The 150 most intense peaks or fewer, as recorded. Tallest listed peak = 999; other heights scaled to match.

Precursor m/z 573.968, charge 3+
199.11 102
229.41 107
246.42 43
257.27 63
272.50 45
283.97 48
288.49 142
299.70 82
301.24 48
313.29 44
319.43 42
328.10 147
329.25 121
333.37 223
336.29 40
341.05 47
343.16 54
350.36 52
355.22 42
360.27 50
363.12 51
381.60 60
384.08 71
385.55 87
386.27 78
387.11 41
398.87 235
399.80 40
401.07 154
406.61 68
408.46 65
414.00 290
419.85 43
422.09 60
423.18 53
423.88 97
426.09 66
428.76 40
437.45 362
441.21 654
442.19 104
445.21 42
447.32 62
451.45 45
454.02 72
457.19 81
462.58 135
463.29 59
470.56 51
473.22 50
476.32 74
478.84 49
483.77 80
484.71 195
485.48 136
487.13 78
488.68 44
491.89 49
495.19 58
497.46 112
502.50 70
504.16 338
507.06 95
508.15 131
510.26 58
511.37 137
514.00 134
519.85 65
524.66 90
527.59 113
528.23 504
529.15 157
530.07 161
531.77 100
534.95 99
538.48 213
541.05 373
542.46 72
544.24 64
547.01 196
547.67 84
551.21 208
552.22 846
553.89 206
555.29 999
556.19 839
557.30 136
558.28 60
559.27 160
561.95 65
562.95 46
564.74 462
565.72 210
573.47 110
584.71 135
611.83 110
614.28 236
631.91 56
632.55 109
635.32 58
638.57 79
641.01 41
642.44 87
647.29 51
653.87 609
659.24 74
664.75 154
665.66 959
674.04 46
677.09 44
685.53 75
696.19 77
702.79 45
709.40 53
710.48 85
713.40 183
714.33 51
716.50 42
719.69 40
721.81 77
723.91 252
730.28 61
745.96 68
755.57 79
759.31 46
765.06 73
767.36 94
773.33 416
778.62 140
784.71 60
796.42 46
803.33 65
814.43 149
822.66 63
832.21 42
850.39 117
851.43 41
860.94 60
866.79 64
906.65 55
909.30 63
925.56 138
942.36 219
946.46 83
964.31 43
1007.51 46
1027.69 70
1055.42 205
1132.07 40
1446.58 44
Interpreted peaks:
mz,ion
333.37,y5^2
398.87,b8-H2O^2
414.00,b4
437.45,y3
457.19,a5
504.16,y8^2
528.23,b10^2
552.22,y4
553.89,y9^2
584.71,b11^2
614.28,b6
642.44,b12^2
647.29,y5-H2O
653.87,y11^2
665.66,y5
710.48,y12^2
713.40,b7
714.33,b7 isotope
723.91,b13^2
767.36,y13^2
773.33,b14^2
778.62,y6
814.43,b8
942.36,b9
1007.51,y8
1055.42,b10
1446.58,b13
Assignment: DANIAEVTQIIDYVR
Posterior probability: 0.99
Molecular formula: C75H122N20O26 | Share of listed intensity explained: 35% | Backbone bonds with an ion: 12 of 14 | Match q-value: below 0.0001 | Order not shown by the fragments: D1-A2, A5-E6

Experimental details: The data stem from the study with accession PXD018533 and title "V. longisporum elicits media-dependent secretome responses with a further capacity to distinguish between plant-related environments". The origin of the sample is Verticillium longisporum. Sample details: strain: Vl43; material: culture supernatant (exoproteome); medium: simulated xylem medium; time: 4 days in test medium after 4 days pre-culture. Proteins were cut into peptides with trypsin. Data were collected with CID fragmentation on LTQ Orbitrap Velos. Fragment m/z values are accurate only to about 0.5.